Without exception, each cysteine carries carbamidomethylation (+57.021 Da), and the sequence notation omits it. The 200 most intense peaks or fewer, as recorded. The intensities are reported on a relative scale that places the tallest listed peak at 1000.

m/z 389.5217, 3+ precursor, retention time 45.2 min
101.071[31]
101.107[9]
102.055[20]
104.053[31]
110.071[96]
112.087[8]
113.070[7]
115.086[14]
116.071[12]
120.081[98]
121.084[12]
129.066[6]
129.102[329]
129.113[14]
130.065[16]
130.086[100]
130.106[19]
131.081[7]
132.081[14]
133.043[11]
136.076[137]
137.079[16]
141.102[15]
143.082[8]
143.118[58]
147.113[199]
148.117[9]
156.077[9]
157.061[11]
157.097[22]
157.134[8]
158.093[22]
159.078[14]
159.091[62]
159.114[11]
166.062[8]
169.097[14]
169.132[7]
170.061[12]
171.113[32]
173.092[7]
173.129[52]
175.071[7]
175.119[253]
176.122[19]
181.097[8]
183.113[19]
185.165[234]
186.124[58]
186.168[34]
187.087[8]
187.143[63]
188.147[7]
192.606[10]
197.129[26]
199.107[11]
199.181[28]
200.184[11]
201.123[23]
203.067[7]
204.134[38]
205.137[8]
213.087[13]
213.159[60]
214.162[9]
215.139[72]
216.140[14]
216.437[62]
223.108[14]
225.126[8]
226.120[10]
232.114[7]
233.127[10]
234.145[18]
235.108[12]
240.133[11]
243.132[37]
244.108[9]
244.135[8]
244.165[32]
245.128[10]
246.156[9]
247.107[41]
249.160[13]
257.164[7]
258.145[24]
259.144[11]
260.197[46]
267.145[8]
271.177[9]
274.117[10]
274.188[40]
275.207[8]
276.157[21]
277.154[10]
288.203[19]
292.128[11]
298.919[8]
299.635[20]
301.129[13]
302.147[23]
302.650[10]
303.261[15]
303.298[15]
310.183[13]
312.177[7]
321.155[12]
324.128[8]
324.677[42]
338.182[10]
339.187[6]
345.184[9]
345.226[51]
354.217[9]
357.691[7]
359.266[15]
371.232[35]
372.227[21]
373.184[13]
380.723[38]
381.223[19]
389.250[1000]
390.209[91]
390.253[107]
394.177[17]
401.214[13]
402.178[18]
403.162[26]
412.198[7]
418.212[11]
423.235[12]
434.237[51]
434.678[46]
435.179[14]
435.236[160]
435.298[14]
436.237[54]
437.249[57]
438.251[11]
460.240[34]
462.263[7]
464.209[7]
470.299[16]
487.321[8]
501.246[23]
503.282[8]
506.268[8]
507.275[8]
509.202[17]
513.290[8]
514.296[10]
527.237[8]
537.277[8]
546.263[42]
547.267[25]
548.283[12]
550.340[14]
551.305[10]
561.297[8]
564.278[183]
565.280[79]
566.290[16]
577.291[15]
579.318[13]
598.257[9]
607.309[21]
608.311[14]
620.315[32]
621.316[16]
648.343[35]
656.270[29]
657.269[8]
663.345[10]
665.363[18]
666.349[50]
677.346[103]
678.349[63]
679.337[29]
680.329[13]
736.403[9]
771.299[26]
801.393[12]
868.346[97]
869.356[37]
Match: LGKPDFDCSK [99%]
Calculated monoisotopic mass: 1165.5438 Da | Precursor error: -0.4 ppm | Matched intensity: 18% | Bonds covered: 9 of 9 | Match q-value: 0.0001 | Species: Homo sapiens | Precursor neutral mass: 1165.543 Da
Peak identities: imm K = 101.107, imm F = 120.081, imm F M+1 = 121.084, y1-H2O = 129.102, y1-NH3 = 130.086, imm C(cam) = 133.043, b3-H2O(2+) = 141.102, a2 = 143.118, y1 = 147.113, y1 M+1 = 148.117, b2 = 171.113, y2 = 234.145, y3 = 394.177, y7(2+) = 434.678, y7(2+) M+1 = 435.179, y4 = 509.202, y9(2+) = 527.237, y5 = 656.270, y5 M+1 = 657.269, y6 = 771.299, y7 = 868.346, y7 M+1 = 869.356

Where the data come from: organism=Homo sapiens. Conditions of this sample: material: brain tissue; clinical group: idiopathic Parkinson's disease. Protein cleavage by trypsin. The mass spectrometer used was Q Exactive HF, with HCD as the fragmentation method.